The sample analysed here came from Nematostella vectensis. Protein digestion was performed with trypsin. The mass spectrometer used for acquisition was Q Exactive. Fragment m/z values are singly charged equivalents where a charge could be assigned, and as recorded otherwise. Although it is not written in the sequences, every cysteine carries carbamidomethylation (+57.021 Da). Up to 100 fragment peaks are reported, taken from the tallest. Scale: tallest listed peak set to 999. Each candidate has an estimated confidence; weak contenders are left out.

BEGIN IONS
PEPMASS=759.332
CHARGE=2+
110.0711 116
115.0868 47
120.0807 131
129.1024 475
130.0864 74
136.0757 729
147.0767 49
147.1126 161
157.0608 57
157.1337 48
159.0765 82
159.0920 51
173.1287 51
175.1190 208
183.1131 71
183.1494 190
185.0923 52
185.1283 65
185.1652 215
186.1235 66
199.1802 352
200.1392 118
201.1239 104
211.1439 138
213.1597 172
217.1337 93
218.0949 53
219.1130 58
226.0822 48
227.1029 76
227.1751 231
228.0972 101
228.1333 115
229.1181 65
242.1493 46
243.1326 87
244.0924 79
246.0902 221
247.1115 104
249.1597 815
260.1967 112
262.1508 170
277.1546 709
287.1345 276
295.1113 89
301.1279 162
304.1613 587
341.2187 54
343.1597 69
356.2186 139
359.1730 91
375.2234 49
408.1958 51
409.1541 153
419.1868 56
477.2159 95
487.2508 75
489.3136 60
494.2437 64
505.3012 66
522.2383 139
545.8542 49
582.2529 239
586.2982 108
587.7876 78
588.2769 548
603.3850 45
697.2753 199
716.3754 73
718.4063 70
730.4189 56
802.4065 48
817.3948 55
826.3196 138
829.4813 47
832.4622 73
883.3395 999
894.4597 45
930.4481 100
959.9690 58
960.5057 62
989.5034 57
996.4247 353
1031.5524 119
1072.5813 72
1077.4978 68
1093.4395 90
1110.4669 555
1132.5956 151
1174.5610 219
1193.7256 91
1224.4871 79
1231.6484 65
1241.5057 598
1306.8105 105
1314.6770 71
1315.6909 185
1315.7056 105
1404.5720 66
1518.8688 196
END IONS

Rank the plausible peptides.
* IYMNLGEDYDER 0.99

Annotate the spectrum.
136.0757 = Y immonium, 175.1190 = y1, 200.1392 = internal NL-CO, 218.0949 = internal MN-CO, 228.1333 = internal NL, 246.0902 = internal MN, 249.1597 = a2, 277.1546 = b2, 287.1345 = y2-NH3, 295.1113 = internal YM, 304.1613 = y2, 359.1730 = internal MNL, 408.1958 = b3, 409.1541 = internal YMN, 419.1868 = y3, 494.2437 = a4, 522.2383 = b4, 582.2529 = y4, 697.2753 = y5, 826.3196 = y6, 883.3395 = y7, 996.4247 = y8, 1093.4395 = y9-NH3, 1110.4669 = y9, 1224.4871 = y10-NH3, 1241.5057 = y10, 1404.5720 = y11

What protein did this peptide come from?
Prohibitin (NEMVEDRAFT_v1g177481, A7RG85), residues 106 to 117.

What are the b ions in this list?
b2, b3 and b4.

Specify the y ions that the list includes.
y1, y2, y3, y4, y5, y6, y7, y8, y9, y10 and y11.

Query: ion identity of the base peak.
m/z 883.3395 = y7; the last 7 residues (GEDYDER), charge 1+.